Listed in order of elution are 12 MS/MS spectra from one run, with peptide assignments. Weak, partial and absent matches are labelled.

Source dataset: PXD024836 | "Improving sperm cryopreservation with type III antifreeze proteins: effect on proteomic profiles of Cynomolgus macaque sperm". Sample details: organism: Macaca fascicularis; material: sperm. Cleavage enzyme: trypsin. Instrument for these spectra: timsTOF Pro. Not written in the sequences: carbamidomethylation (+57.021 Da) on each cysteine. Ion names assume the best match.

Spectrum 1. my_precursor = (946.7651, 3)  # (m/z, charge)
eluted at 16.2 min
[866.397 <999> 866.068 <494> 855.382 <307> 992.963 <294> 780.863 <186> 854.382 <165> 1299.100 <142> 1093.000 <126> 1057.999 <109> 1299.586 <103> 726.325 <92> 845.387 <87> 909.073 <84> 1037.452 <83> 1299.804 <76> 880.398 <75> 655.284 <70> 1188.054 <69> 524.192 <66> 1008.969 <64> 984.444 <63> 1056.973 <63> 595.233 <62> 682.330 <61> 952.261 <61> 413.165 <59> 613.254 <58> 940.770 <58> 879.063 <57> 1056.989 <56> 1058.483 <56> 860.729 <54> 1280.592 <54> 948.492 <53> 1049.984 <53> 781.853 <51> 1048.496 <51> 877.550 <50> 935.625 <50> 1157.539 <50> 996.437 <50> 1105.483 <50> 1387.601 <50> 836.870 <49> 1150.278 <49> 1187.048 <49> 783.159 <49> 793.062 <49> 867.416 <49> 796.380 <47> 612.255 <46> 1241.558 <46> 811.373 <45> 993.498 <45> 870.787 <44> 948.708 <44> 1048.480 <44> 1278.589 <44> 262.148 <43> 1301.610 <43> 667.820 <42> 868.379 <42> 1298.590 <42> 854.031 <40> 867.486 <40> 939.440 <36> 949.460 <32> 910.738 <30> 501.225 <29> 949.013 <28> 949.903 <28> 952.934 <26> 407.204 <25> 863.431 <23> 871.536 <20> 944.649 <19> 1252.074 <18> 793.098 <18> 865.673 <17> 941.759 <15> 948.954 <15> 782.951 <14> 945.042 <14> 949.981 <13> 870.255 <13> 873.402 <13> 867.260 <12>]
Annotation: 262.15 y(2) +SR | 1105.48 y(10) | 667.82 y(12)^2 +TK | 780.86 y(14)^2 +PE | 880.40 y(16)^2 +AQ | 992.96 y(18)^2 +PQ | 1056.99 y(19)^2 +Q | 1298.59 y(24)^2 | 909.07 y(25)^3 +E | 655.28 b(6) | 726.33 b(7) +A | 854.38 b(8) +Q | 1278.59 b(12) | 867.42 b(16)^2 | 1008.97 b(19)^2 +PEG | 984.44 y(18)-NH3^2 | 1048.48 y(19)-NH3^2 | 1241.56 y(23)-NH3^2 | 1280.59 b(24)-NH3^2 | 940.77 p-H2O^3 | 413.17 internal EPEG | 612.26 internal PEGEAQ
Peptide candidates: {"LEPEGEAQPQAQPETKPEGT[-18.0106]AM[+15.9949]QMSR": "20%", "LEPEGEAQPQAQPETKPEGT[-18.0106]AMQM[+15.9949]SR": "5%", "LEPEGEAQPQAQPETKPE[-18.0106]GTAM[+15.9949]QMSR": "5%"}

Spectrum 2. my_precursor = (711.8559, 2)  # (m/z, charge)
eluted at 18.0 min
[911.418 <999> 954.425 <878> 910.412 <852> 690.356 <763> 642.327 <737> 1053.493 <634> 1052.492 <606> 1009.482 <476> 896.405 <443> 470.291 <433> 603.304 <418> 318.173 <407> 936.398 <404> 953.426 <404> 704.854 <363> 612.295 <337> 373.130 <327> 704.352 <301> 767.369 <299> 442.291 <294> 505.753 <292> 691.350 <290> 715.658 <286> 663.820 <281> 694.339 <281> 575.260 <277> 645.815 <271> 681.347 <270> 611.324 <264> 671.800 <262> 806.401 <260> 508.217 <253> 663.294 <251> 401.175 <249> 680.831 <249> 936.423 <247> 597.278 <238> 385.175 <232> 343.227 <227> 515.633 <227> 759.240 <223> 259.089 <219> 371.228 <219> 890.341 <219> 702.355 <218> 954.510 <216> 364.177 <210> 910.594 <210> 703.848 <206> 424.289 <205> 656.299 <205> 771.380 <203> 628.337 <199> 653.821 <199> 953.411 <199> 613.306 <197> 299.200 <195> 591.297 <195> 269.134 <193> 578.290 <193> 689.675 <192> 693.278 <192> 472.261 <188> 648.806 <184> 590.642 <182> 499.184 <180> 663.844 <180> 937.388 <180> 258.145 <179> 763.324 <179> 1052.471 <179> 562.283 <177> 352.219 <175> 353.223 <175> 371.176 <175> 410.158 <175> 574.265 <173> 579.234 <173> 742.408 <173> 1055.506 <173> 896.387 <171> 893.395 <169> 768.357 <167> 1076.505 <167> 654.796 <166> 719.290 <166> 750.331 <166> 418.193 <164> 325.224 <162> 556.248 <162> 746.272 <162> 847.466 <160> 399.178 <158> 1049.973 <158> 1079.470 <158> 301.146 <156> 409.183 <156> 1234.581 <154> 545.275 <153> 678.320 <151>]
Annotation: 318.17 y(3) +GNK | 767.37 y(6) +DK[+43.0058]Y | 896.41 y(7) +E | 953.43 y(8) +G | 1052.49 y(9) +V | 258.15 b(3) +VGT | 371.23 b(4) +L | 470.29 b(5) +V | 771.38 b(8) +GED | 301.15 y(3)-NH3 | 750.33 y(6)-NH3 | 936.40 y(8)-NH3 | 653.82 y(12)-NH3^2 | 353.22 b(4)-H2O | 1053.49 y(9) 13C
Peptide candidates: {"VGTLVGEDK[+43.0058]YGNK": "80%", "VGTLVGEDKYGNK[+43.0058]": "10%"}

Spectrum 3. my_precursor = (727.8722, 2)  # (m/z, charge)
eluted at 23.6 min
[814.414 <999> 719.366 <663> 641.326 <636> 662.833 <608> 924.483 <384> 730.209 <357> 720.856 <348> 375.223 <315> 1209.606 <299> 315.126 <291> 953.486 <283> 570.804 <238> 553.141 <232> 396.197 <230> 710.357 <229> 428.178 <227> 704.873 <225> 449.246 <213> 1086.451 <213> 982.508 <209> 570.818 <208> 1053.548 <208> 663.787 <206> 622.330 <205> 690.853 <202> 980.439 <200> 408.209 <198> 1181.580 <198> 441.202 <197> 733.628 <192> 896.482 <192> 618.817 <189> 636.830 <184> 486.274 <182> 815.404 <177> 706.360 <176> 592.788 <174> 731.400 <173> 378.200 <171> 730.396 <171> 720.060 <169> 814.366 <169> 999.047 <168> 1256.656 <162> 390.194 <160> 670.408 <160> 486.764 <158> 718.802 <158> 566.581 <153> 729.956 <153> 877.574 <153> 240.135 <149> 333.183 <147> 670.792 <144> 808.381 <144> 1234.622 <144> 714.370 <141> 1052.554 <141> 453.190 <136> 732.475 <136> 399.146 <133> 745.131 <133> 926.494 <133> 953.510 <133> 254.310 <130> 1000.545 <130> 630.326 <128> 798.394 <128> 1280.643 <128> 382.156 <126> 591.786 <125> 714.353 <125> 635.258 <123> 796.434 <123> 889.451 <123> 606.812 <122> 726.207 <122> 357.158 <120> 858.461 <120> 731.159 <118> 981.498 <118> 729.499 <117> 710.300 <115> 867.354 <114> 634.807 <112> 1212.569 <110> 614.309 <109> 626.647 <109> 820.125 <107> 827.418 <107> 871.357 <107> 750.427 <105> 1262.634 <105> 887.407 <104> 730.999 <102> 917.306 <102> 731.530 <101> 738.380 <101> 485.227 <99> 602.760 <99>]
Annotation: 630.33 y(6) | 814.41 y(8) +PS | 570.82 y(11)^2 +AVR | 315.13 b(3) +GQE | 485.23 b(5) +AV | 641.33 b(6) +R | 738.38 b(7) +P | 924.48 b(9) +SV | 981.50 b(10) +G | 1209.61 b(12) +PM | 1280.64 b(13) +A | 953.51 y(9)-NH3 | 1052.55 y(10)-NH3 | 690.85 y(13)-NH3^2 | 808.38 b(8)-NH3 | 1262.63 b(13)-H2O | 896.48 a(9) | 719.37 p-NH3^2
Peptide candidates: {"GQEAVRPSVGPMAR": "99%"}

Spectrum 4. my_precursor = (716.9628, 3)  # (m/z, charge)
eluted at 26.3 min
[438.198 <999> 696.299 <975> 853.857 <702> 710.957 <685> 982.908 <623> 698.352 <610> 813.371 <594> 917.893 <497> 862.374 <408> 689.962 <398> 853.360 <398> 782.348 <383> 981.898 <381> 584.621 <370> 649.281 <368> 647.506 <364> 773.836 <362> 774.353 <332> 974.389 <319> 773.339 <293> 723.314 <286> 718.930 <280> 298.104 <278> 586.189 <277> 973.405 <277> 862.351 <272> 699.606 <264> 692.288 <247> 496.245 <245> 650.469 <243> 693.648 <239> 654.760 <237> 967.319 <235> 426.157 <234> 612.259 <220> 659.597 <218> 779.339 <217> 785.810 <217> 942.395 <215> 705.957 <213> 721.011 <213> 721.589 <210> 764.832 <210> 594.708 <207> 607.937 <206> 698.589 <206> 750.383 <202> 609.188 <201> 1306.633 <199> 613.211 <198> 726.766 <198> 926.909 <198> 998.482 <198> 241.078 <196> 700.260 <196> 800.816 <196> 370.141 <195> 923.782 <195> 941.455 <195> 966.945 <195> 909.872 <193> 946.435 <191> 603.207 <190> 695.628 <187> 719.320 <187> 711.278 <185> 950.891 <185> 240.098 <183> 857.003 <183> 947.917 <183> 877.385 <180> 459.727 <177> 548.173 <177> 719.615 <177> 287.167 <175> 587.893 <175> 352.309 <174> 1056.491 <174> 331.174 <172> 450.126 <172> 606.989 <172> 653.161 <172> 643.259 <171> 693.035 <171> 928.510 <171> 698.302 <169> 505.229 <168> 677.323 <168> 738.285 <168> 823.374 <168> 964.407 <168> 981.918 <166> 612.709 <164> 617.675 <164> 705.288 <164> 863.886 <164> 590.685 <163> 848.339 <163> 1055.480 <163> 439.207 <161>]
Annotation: 438.20 y(4) | 698.35 y(6) +FI | 813.37 y(7) +D | 782.35 y(13)^2 | 862.37 y(14)^2 +C | 981.92 y(16)^2 +E[-18.0106]Q | 298.10 b(3) +GEE[-18.0106] | 426.16 b(4) +Q | 586.19 b(5) +C | 773.34 y(13)-H2O^2 | 773.84 y(13)-NH3^2 | 853.36 y(14)-H2O^2 | 853.86 y(14)-NH3^2 | 917.89 y(15)-NH3^2 | 973.41 y(16)-NH3^2 | 603.21 b(10)-H2O^2 | 695.63 p-CH4SO^3 | 710.96 p-H2O^3 | 711.28 p-NH3^3 | 505.23 internal ELDF
Peptide candidates: {"GEE[-18.0106]QCQDHQELDFISGM[+15.9949]K": "30%", "GE[-18.0106]EQCQDHQELDFISGM[+15.9949]K": "10%"}

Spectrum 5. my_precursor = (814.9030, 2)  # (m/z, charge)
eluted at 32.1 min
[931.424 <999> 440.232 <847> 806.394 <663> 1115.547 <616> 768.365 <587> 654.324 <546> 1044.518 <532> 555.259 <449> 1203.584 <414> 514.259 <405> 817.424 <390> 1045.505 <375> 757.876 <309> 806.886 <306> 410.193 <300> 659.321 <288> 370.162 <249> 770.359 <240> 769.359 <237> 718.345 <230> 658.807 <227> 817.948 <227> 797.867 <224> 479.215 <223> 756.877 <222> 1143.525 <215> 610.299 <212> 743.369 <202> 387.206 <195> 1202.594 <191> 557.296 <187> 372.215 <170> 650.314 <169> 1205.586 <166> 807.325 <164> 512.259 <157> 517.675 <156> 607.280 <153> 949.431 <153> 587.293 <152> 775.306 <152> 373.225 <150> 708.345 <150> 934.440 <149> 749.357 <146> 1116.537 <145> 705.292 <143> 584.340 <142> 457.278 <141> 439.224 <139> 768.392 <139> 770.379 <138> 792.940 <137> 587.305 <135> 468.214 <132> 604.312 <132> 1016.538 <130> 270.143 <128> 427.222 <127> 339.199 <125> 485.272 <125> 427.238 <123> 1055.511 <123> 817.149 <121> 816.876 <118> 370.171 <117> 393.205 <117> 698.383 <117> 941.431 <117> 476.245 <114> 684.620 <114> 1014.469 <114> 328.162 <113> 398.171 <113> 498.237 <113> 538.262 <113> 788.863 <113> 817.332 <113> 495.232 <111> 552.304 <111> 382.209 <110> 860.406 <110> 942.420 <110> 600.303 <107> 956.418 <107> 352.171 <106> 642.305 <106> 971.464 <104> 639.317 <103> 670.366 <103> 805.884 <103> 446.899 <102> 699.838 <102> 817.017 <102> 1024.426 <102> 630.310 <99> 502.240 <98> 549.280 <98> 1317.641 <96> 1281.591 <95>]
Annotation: 440.23 y(4) | 555.26 y(5) +D | 654.32 y(6) +V | 768.37 y(7) +N | 931.42 y(8) +Y | 1044.52 y(9) +L | 1115.55 y(10) +A | 1202.59 y(11) +S | 658.81 y(12)^2 +N | 708.35 y(13)^2 +V | 757.88 y(14)^2 +V | 427.24 b(5) | 514.26 b(6) +S | 698.38 b(8) +AL | 1317.64 b(14) | 352.17 y(3)-NH3 | 549.28 y(10)-H2O^2 | 650.31 y(12)-NH3^2 | 699.84 y(13)-NH3^2 | 749.36 y(14)-NH3^2 | 410.19 b(5)-NH3 | 805.88 p-H2O^2 | 806.39 p-NH3^2
Peptide candidates: {"GGVVNSALYNVDAGHR": "99%"}

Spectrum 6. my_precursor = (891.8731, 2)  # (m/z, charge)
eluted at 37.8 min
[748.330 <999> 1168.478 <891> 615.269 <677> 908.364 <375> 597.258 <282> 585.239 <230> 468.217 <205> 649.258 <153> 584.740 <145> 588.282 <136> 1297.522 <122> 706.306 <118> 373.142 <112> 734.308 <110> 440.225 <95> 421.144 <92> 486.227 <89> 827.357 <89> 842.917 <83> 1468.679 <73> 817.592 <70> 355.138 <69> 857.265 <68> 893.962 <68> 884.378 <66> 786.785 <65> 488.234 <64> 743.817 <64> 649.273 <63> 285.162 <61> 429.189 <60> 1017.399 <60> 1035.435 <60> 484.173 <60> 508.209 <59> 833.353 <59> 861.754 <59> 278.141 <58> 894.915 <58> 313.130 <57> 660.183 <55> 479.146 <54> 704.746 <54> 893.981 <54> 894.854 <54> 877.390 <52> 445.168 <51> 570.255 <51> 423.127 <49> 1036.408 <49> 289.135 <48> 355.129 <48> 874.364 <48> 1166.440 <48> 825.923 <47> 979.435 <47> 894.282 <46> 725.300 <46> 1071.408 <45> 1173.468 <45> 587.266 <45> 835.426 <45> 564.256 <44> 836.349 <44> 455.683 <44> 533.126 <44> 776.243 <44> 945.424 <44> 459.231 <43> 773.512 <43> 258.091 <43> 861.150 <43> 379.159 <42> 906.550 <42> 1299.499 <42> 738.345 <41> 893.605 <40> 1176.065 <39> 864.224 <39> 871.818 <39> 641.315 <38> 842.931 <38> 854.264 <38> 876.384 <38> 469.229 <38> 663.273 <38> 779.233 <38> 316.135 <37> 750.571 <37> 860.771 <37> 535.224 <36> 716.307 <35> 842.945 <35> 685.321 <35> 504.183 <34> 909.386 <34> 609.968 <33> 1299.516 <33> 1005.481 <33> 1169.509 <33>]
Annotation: 564.26 y(4) | 748.33 y(6) +PS | 908.36 y(7) +C | 1071.41 y(8) +Y | 1168.48 y(9) +P | 584.74 y(9)^2 | 1297.52 y(10) +E | 649.27 y(10)^2 | 734.31 y(12)^2 +GL | 827.36 y(13)^2 +W | 316.14 b(2) +EW | 373.14 b(3) +G | 486.23 b(4) +L | 615.27 b(5) +E | 1035.44 b(8) +PYC | 725.30 y(12)-H2O^2 | 355.14 b(3)-H2O | 468.22 b(4)-H2O | 597.26 b(5)-H2O | 1017.40 b(8)-H2O
Peptide candidates: {"EWGLEPYCPSTCQR": "99%"}

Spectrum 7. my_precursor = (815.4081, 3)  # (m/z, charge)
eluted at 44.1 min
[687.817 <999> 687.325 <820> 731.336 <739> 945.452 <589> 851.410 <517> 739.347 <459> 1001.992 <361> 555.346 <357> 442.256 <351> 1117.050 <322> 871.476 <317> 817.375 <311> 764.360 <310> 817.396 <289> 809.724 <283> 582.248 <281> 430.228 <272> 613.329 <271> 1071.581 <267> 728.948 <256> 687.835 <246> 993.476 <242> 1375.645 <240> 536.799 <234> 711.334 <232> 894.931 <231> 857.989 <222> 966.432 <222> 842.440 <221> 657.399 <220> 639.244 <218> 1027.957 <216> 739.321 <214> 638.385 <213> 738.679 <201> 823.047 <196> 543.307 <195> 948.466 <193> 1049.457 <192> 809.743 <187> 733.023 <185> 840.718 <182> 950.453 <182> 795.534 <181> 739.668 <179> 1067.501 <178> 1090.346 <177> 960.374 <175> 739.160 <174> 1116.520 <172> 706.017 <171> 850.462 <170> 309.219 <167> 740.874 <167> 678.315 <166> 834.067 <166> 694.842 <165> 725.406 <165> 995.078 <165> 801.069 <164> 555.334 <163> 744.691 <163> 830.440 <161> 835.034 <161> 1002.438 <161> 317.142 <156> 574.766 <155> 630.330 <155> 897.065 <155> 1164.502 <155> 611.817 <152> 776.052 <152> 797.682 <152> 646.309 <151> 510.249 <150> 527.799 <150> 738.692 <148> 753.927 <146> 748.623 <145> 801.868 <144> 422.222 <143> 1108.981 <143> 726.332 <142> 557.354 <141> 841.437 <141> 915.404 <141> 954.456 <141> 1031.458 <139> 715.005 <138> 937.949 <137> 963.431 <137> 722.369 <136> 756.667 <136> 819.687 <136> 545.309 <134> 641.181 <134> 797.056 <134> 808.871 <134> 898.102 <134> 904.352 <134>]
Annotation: 966.43 y(9) | 1049.46 y(10) +T[-18.0106] | 687.33 y(13)^2 +PLN | 851.41 y(16)^2 +QIS | 894.93 y(17)^2 +S | 945.45 y(18)^2 +T | 1001.99 y(19)^2 +L | 442.26 b(4) | 555.35 b(5) +L | 871.48 b(8) +TSQ | 1071.58 b(10) +IS | 1031.46 y(10)-H2O | 678.32 y(13)-H2O^2 | 993.48 y(19)-NH3^2 | 638.39 b(6)-H2O | 725.41 b(7)-H2O | 809.74 p-NH3^3 | 317.14 internal TSQ | 430.23 internal QLTS
Peptide candidates: {"IVTQLTSQISPLNT[-18.0106]SAEQSDTTK": "35%"}

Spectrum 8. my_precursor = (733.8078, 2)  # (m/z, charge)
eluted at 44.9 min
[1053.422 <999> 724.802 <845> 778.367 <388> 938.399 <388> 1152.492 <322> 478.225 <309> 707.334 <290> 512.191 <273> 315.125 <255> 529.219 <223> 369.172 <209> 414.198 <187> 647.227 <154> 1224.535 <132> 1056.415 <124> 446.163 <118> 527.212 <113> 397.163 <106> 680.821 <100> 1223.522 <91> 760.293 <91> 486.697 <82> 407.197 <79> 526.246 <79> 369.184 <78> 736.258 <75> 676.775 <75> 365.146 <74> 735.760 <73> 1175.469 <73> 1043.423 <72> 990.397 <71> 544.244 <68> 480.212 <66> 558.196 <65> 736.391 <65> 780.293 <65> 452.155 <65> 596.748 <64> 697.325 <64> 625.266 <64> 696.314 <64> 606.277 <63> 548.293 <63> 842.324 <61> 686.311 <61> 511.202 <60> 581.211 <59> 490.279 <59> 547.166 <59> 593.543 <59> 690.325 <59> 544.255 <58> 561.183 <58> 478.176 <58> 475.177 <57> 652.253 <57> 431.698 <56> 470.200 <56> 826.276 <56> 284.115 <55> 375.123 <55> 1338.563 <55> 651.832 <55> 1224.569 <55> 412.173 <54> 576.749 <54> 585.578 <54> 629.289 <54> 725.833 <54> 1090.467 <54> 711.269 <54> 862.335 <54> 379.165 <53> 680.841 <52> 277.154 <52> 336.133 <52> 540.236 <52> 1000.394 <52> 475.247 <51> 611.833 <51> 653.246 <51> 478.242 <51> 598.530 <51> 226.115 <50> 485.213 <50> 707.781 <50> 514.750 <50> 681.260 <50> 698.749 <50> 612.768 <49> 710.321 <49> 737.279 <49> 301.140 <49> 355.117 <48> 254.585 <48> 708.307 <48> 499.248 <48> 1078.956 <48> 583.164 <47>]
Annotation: 407.20 y(3) +MEK | 478.23 y(4) +A | 606.28 y(5) +Q | 707.33 y(6) +T | 778.37 y(7) +A | 938.40 y(8) +C | 1053.42 y(9) +D | 527.21 y(9)^2 | 1152.49 y(10) +V | 576.75 y(10)^2 | 1223.52 y(11) +A | 1338.56 y(12) +D | 315.13 b(3) +QDA | 414.20 b(4) +V | 529.22 b(5) +D | 760.29 b(7) +CA | 397.16 b(4)-NH3 | 511.20 b(5)-H2O | 512.19 b(5)-NH3 | 1043.42 b(10)-NH3 | 724.80 p-H2O^2 | 446.16 internal AVDC | 1224.54 y(11) 13C
Peptide candidates: {"QDAVDCATQAMEK": "99%"}

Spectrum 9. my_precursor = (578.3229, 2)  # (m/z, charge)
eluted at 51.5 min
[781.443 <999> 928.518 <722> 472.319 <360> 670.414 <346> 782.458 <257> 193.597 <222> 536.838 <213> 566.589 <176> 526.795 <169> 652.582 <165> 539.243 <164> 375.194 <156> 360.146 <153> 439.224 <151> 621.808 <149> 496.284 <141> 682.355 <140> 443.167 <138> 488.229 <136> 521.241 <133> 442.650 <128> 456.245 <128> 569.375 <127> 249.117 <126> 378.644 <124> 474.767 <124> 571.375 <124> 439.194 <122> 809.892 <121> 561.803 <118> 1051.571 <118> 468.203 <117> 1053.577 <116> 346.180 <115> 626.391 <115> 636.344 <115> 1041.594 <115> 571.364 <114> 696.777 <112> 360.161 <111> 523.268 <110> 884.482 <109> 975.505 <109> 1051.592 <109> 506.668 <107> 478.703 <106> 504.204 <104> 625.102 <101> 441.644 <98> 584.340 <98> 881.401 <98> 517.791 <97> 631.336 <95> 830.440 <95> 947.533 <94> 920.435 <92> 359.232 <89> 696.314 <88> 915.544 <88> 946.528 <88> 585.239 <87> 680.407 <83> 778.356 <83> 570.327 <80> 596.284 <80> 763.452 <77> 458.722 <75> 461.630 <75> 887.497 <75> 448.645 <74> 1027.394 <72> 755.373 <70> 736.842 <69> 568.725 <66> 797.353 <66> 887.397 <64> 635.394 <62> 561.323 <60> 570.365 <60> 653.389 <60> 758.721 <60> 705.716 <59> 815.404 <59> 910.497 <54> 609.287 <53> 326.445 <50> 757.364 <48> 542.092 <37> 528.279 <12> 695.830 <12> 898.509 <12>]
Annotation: 359.23 y(3) +LAR | 472.32 y(4) +I | 569.38 y(5) +P | 670.41 y(6) +T | 781.44 y(7) +E[-18.0106] | 928.52 y(8) +F | 1041.59 y(9) +L | 375.19 b(3) +NLF | 910.50 b(8) | 653.39 y(6)-NH3 | 763.45 y(7)-H2O | 456.25 y(8)-NH3^2
Peptide candidates: {"NLFE[-18.0106]TPILAR": "90%"}

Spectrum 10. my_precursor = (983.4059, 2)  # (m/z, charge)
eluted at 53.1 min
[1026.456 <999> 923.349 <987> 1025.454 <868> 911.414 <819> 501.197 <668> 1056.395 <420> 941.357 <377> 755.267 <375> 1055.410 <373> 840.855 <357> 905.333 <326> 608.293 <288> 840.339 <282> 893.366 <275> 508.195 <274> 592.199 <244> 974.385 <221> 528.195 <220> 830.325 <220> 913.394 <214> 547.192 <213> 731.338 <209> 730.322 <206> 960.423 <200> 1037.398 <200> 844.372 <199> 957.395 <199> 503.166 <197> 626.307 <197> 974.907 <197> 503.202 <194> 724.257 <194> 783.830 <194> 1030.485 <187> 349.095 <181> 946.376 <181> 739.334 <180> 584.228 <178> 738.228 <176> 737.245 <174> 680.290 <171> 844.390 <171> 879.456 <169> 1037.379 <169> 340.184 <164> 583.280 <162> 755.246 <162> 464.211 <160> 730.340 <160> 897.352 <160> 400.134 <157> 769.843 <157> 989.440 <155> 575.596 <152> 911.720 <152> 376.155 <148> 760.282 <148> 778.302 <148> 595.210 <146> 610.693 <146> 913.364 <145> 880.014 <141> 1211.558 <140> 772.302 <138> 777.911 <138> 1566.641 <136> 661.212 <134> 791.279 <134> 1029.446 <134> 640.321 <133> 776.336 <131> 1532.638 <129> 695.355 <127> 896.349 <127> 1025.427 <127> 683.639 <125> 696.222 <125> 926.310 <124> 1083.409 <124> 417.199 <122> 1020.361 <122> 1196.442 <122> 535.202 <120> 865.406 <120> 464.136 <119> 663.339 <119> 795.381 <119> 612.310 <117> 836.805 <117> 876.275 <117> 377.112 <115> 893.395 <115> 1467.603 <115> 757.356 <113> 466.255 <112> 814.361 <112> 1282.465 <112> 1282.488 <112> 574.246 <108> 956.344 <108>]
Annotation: 501.20 y(4) | 814.36 y(7) +ELA | 911.41 y(8) +P | 1025.45 y(9) +N | 1211.56 y(11) +SV | 377.11 b(3) +SCE | 464.14 b(4) +S | 592.20 b(5) +Q | 755.27 b(6) +Y | 941.36 b(8) +SV | 1055.41 b(9) +N | 893.40 y(8)-H2O | 737.25 b(6)-H2O | 738.23 b(6)-NH3 | 923.35 b(8)-H2O | 1037.40 b(9)-H2O | 913.36 a(8) | 974.91 p-NH3^2 | 340.18 internal PEL | 464.21 internal YSVN | 1026.46 y(9) 13C
Peptide candidates: {"SCESQYSVNPELATMSY": "99%"}

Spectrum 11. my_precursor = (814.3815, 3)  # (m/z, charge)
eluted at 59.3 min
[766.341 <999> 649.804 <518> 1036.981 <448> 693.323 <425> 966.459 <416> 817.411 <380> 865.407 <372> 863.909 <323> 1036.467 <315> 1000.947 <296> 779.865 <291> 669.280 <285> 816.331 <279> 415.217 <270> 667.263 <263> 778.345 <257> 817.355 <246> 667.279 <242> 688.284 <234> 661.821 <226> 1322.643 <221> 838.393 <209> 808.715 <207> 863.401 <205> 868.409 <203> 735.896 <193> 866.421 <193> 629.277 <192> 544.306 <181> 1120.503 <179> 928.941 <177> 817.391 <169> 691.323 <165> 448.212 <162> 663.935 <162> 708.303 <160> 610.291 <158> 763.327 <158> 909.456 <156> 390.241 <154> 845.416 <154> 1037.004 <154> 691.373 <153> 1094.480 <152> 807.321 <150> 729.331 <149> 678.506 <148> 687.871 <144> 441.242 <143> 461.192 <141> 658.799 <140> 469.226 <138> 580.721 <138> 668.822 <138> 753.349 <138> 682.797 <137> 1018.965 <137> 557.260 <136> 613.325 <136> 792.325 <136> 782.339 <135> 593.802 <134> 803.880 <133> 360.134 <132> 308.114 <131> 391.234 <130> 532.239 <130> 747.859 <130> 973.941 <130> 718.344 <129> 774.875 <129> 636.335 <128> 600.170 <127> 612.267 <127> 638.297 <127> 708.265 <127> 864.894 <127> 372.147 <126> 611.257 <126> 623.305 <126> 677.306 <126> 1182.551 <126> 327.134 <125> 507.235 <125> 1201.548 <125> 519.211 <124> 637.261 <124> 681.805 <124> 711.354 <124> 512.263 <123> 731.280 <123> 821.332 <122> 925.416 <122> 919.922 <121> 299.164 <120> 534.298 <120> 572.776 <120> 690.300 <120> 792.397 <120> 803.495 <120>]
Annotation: 667.28 y(6) | 766.34 y(7) +V | 865.41 y(8) +V | 966.46 y(9) +T | 863.40 y(16)^2 | 928.94 y(17)^2 +M | 1000.95 y(19)^2 +GS | 1036.47 y(20)^2 +A | 441.24 b(5) | 817.39 b(9) | 803.88 y(15)-H2O^2 | 919.92 y(17)-H2O^2 | 1120.50 y(22)-NH3^2 | 808.72 p-NH3^3 | 863.91 y(16)^2 13C
Peptide candidates: {"AIGQAGSMTSLEDTLTVVTADHSH": "90%"}

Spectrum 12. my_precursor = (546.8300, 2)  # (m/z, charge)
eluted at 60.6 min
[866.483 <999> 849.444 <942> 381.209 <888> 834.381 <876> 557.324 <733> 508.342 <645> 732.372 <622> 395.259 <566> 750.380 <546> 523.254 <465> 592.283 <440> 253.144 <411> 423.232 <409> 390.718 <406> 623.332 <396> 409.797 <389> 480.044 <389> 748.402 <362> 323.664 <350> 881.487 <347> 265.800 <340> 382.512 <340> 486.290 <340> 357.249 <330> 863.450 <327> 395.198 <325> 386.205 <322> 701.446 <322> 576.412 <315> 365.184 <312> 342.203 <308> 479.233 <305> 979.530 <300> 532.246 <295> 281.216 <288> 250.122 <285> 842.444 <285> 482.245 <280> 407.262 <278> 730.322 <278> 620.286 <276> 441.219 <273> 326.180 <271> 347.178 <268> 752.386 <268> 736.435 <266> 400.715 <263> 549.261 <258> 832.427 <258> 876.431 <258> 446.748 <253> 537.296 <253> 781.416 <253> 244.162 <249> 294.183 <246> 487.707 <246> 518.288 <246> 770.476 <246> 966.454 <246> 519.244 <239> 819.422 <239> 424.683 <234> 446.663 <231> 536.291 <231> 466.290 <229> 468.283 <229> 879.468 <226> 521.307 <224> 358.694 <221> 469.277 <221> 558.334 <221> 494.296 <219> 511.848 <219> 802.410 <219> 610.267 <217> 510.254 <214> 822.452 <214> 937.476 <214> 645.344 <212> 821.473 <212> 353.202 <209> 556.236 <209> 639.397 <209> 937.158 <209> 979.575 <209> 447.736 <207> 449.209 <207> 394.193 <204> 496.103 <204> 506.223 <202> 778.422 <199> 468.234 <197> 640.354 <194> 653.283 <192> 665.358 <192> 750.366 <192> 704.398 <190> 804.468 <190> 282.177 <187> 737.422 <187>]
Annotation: nothing assigned
Peptide candidates: no reliable match